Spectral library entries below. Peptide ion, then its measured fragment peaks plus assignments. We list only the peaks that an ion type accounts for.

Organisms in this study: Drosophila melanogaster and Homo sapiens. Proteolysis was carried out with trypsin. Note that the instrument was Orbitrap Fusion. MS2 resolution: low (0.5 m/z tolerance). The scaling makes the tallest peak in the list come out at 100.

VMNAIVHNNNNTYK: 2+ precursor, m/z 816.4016
129.07	32	y1-H2O
147.03	36	y1
203.07	40	a2
231.01	29	b2
310.04	39	y2
317.08	25	a3
345.12	51	b3
411.28	23	y3
416.15	79	b4
529.20	34	b5
644.21	36	y11²⁺
701.22	25	y12²⁺
807.87	63	precursor-H2O²⁺
867.27	72	y7
868.31	25	y7 13C
1004.39	76	y8
1005.34	34	y8 13C
1103.36	100	y9
1104.42	18	y9 13C
1107.55	18	b10
Conf.: almost certain

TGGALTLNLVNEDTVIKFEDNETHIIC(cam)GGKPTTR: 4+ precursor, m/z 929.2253
159.09	8	b2
216.12	35	b3
259.14	17	y2-NH3 or a4
269.13	10	b4-H2O
287.14	50	b4
372.21	19	a5
382.15	13	b5-H2O
400.23	24	b5
474.24	14	y4
483.26	26	b6-H2O
501.22	9	b6
596.29	12	b7-H2O
620.50	9	y11²⁺
670.97	14	y12²⁺
701.79	8	y18³⁺
716.35	10	y7
792.41	16	y14²⁺
806.46	9	b16²⁺ or y21³⁺
844.63	7	y22³⁺
850.13	10	y15²⁺
876.37	18	y8
877.33	9	y8 13C
914.48	10	y16²⁺
958.52	48	y25³⁺
988.03	30	y17²⁺
996.42	53	y26³⁺
999.57	8	b19-H2O²⁺
1034.25	100	y27³⁺
1052.16	23	y18²⁺
1066.21	9	b20²⁺
1071.95	72	y28³⁺
1102.47	9	y10
1105.57	74	y29³⁺
1108.58	25	y19²⁺
1143.48	36	y30³⁺
1387.73	8	y24²⁺
Conf.: almost certain

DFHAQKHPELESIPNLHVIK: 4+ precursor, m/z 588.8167
110.22	14	imm. H
147.16	24	y1
235.13	14	a2
260.19	9	y2
400.20	22	b3
410.92	100	y7²⁺
471.19	10	b4
496.31	25	y4
584.42	14	precursor-H2O⁴⁺
602.44	16	b10²⁺
609.32	21	y5
666.92	37	b11²⁺
696.41	15	y12²⁺
701.51	65	b12-H2O²⁺
710.49	100	b12²⁺
723.39	23	y6
724.34	10	y6 13C
820.41	77	y7
821.42	41	y7 13C
846.27	19	b7-H2O
847.31	9	b7-H2O 13C
872.58	9	b15²⁺
Conf.: almost certain

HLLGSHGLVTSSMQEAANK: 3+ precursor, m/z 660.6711
129.07	32	y1-H2O
147.08	20	y1
223.11	27	a2
244.10	12	y2-NH3
251.14	29	b2
261.12	14	y2
323.28	34	b6²⁺
351.74	100	b7²⁺
408.37	85	b8²⁺
457.81	33	b9²⁺
508.37	14	b5 or b10²⁺
642.42	12	y6-H2O
702.23	15	b7
789.49	16	b15²⁺
865.41	15	y17²⁺
908.60	20	b18-H2O²⁺
965.29	15	y9
1066.36	23	y10
1067.30	16	y10 13C
Conf.: almost certain

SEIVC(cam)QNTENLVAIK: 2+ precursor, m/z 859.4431
129.06	23	y1-H2O
147.10	34	y1
189.08	11	a2
217.10	90	b2
260.06	32	y2
302.14	9	a3
330.11	100	b3
401.22	16	a4
429.19	31	b4
430.26	31	y4
543.30	10	y5
589.09	9	b5
645.22	37	y11²⁺
657.29	14	y6
769.41	8	y7-NH3
786.35	13	y7
850.50	16	precursor-H2O²⁺
887.40	28	y8
1001.42	56	y9
1002.38	14	y9 13C
1111.61	11	y10-H2O
1112.48	25	y10-NH3
1113.59	9	y10-NH3 13C
1129.48	41	y10
1130.54	22	y10 13C
1289.50	26	y11
1290.51	10	y11 13C
Conf.: almost certain